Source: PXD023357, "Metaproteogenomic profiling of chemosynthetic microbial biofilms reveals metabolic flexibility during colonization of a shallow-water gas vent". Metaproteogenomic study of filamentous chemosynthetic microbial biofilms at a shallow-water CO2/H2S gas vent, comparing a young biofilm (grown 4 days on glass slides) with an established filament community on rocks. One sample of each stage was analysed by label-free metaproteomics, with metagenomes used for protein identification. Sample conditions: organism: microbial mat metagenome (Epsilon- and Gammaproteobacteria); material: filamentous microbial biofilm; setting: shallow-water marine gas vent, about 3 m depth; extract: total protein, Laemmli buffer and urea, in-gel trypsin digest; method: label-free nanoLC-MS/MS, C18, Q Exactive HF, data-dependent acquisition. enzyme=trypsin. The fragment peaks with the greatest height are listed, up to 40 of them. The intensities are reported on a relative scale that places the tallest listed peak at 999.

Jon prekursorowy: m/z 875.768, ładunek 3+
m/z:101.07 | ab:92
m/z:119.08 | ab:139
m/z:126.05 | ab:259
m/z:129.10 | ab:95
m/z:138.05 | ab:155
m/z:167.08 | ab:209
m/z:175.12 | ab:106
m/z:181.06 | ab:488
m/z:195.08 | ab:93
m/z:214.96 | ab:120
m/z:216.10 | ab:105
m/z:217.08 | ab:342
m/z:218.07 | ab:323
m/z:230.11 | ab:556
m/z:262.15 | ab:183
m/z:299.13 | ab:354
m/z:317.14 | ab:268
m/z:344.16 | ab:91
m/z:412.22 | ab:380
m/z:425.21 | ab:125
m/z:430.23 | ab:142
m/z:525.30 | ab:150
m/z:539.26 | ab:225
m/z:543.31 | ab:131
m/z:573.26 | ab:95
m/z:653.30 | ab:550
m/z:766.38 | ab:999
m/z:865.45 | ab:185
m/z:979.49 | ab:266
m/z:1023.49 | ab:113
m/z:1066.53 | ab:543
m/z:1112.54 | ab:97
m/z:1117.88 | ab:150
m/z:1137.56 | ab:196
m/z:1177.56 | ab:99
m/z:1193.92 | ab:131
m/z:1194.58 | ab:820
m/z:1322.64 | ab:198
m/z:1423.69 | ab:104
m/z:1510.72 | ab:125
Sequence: TQSILTQSQQSTQGASNVLNNYSR
P(correct): 99%
Could also be: none
PTMs: none
Monoisotopic mass: 2624.2790 Da
Cleavages seen: 18 of 23
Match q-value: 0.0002
Ion assignments:
  766.38 y(6)
  1194.58 y(11)
  230.11 b(2)
  653.30 y(5)
  1066.53 y(9)
  412.22 b(4)-H2O
  299.13 b(3)-H2O
  317.14 b(3)
  979.49 y(8)
  539.26 y(4)
  1322.64 y(12)
  1137.56 y(10)
  865.45 y(7)
  262.15 y(2)
  525.30 b(5)-H2O
  430.23 b(4)
  543.31 b(5)
  1510.72 y(14)
  425.21 y(3)
  175.12 y(1)
  216.10 internal QS
  1423.69 y(13)
  1177.56 y(11)-NH3
  101.07 Imm-Q
  344.16 internal QSQ